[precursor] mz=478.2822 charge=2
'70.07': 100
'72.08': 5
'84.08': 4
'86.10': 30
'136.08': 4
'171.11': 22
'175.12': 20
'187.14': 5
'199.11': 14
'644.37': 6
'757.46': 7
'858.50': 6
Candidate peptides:
1) TPLAIVDAR [90%]
Backbone bonds with an ion: 3 of 8 | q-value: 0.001 | Stretches of unproven order: T1-P2, A4-A8
Fragment assignments:
'70.07': 100 [immonium P]
'72.08': 5 [immonium V]
'84.08': 4 [unknown]
'86.10': 30 [immonium L/I]
'136.08': 4 [unknown]
'171.11': 22 [a2]
'175.12': 20 [y1]
'187.14': 5 [unknown]
'199.11': 14 [b2]
'644.37': 6 [y6]
'757.46': 7 [y7]
'858.50': 6 [unknown]

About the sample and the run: Taxonomy: Microbacterium sp. LEw-1055. Conditions of this sample: strain: Viu22. The peptides result from digestion with trypsin. The mass spectrometer used for acquisition was Q Exactive HF.